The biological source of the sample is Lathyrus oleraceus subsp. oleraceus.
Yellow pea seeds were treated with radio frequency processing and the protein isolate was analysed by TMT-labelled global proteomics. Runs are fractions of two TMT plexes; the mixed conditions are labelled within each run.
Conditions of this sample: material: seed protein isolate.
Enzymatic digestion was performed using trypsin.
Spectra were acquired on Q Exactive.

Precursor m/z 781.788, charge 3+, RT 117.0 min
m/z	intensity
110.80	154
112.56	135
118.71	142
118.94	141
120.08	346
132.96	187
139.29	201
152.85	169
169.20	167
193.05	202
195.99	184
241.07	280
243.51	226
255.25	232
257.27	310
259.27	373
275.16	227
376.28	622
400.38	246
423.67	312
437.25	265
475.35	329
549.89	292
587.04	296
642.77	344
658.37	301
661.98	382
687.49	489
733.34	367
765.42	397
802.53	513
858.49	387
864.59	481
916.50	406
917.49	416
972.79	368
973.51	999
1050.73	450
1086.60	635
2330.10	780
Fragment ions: y1 +K[TMT6plex] 376.28, y2 +V 475.35, y4 +VL 687.49, y5 +D 802.53, b7 916.50, b8 +G 973.51, b9 +I 1086.60
Suggested sequence: [TMT6plex]-GQLTSEAGIVENLDVLVK[TMT6plex] - very likely, 90%
PTMs: a TMT 6/10/11-plex tag on the N-terminus and a TMT 6/10/11-plex tag on K18 | Monoisotopic mass: 2342.3463 Da | Protein match: protein disulfide-isomerase (KIW84_064444, A0A9D4WBQ9) | Residues: 261-278 | Organism: Pisum sativum | Residues whose order the peaks leave open: G1-A7, V10-L13, V15-L16